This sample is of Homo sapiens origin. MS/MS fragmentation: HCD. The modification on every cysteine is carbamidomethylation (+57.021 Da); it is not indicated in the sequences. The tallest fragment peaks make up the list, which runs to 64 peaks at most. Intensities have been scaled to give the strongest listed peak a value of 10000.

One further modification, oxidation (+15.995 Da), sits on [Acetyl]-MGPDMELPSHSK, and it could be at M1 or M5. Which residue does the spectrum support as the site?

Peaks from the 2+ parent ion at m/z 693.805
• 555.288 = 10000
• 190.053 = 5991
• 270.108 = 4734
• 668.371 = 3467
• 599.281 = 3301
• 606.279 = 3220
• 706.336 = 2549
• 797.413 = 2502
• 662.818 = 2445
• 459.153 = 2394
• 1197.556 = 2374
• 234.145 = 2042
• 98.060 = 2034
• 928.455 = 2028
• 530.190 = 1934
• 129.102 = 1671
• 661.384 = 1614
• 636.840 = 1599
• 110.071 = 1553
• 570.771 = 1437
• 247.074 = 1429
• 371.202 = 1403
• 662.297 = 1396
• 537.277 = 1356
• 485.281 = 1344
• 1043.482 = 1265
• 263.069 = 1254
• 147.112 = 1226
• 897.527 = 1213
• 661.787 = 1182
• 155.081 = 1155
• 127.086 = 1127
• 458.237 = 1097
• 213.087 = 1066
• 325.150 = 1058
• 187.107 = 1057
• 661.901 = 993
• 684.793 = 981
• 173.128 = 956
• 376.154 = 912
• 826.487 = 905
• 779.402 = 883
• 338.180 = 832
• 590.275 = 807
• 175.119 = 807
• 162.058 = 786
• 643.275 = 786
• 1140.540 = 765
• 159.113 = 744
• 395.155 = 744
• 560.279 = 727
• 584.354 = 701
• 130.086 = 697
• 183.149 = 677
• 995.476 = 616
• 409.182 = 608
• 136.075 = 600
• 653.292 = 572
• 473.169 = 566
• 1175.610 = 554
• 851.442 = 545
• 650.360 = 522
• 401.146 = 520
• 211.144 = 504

Fits M1, not M5: b1 at 190.053, b4 at 459.153 and y11²⁺ at 599.281. The site is M1: [Acetyl]-M[Oxidation]GPDMELPSHSK.

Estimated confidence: 0.99
Fragment matches:
- 147.112: y1
- 234.145: y2
- 371.202: y3
- 458.237: y4
- 555.288: y5
- 668.371: y6
- 797.413: y7
- 928.455: y8
- 1043.482: y9
- 1140.540: y10
- 570.771: y10²⁺
- 1197.556: y11
- 599.281: y11²⁺
- 190.053: b1
- 247.074: b2
- 459.153: b4
- 129.102: y1-H2O
- 130.086: y1-NH3
- 537.277: y5-H2O
- 650.360: y6-H2O
- 779.402: y7-H2O
- 590.275: y11-H2O²⁺
- 395.155: b4-CH4SO
- 162.058: a1
- 684.793: p-H2O²⁺
- 127.086: int. GP-CO
- 155.081: int. GP
- 183.149: int. LP-CO
- 211.144: int. LP
- 213.087: int. PD
- 270.108: int. GPD
- 401.146: int. GPDM
- 409.182: int. PSHS
- 473.169: int. PDME
- 110.071: immonium H